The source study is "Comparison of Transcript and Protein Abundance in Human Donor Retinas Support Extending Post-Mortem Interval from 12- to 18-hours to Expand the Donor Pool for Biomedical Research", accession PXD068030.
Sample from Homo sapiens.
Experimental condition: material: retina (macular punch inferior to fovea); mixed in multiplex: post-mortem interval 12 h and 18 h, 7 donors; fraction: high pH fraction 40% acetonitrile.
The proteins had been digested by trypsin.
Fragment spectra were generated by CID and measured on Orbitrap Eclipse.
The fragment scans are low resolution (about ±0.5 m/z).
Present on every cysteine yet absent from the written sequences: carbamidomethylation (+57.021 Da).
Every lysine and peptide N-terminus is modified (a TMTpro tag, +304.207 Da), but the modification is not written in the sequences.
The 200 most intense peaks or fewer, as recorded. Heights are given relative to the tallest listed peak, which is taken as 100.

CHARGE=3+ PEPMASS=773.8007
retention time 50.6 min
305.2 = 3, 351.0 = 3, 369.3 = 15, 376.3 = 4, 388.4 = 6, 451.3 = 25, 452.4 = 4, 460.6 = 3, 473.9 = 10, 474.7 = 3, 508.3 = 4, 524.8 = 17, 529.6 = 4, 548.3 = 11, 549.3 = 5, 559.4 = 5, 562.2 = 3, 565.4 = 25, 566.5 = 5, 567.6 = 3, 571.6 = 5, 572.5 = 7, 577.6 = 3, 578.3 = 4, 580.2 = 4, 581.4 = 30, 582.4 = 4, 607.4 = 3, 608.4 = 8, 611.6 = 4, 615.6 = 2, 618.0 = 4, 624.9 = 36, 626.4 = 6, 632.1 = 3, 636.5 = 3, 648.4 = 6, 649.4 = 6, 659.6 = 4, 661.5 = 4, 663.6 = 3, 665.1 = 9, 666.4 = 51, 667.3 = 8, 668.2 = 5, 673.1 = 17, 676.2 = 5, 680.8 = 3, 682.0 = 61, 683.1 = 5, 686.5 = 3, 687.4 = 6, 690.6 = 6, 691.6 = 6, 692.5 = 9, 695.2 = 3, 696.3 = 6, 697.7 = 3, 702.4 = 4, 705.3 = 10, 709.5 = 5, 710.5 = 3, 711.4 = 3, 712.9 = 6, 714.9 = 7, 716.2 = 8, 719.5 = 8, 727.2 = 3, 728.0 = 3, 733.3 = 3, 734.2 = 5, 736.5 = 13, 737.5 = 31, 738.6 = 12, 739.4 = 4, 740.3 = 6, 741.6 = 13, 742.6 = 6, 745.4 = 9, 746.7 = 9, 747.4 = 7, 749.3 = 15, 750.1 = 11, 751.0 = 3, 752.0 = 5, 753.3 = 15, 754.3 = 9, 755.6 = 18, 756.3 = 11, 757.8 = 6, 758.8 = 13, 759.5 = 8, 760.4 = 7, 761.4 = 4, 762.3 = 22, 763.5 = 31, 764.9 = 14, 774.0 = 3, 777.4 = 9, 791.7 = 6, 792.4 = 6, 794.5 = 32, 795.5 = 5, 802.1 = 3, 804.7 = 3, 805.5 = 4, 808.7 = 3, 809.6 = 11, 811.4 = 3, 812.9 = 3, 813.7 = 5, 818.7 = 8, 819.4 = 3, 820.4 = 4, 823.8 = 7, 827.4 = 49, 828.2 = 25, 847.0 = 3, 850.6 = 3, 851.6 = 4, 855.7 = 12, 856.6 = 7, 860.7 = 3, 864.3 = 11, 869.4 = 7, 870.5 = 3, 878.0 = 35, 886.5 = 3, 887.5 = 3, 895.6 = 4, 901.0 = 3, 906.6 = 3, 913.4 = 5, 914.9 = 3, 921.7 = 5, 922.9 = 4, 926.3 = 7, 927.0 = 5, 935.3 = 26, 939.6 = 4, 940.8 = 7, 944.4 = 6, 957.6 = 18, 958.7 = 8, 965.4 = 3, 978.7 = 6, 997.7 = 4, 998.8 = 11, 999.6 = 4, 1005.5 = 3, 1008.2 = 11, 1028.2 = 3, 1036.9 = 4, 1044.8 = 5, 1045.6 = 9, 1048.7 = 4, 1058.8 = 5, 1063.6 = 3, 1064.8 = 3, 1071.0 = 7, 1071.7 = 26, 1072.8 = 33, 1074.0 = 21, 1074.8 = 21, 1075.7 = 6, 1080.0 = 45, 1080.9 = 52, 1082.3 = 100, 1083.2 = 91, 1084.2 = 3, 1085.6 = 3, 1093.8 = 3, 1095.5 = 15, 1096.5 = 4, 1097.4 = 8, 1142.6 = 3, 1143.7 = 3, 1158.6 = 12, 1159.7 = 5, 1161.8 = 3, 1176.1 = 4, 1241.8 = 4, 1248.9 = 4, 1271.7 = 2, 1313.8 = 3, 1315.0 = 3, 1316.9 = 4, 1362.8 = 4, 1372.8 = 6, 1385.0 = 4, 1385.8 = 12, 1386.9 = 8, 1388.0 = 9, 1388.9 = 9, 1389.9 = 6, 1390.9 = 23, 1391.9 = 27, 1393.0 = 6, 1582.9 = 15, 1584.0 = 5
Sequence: KPLTLSNYQTNK (99%)
Modified residues: only the fixed ones | Molecular formula: C86[13C]21H178N20[15N]6O29 | Explained intensity: 34% | Protein: Cystatin-B (CSTB, P04080) | Location: 78-89 | Organism: Homo sapiens | Neutral mass: 2318.380 Da | Termini: one end was not made by the enzyme | Residues whose order the peaks leave open: P2-L3
Peaks accounted for: 682.0 -> b7^2+, 666.4 -> y3, 827.4 -> b9^2+, 624.9 -> b6^2+, 878.0 -> b10^2+, 794.5 -> y4, 763.5 -> b8^2+, 737.5 -> b1, 581.4 -> b5^2+, 935.3 -> b11^2+, 1071.7 -> y6, 565.4 -> y2, 451.3 -> y1, 957.6 -> y5, 673.1 -> b7-H2O^2+, 524.8 -> b4^2+, 1582.9 -> y11, 369.3 -> b1^2+, 1158.6 -> y7, 738.6 -> b1 M+1, 548.3 -> y2-NH3, 777.4 -> y4-NH3, 818.7 -> b9-H2O^2+, 958.7 -> y5 M+1, 667.3 -> y3 M+1, 1372.8 -> y9, 1584.0 -> y11 M+1, 795.5 -> y4 M+1, 566.5 -> y2 M+1, 549.3 -> y2-NH3 M+1, 1159.7 -> y7 M+1, 939.6 -> y5-H2O, 1362.8 -> b7, 1248.9 -> b6, 1048.7 -> b4, 452.4 -> y1 M+1, 1161.8 -> b5, 1271.7 -> y8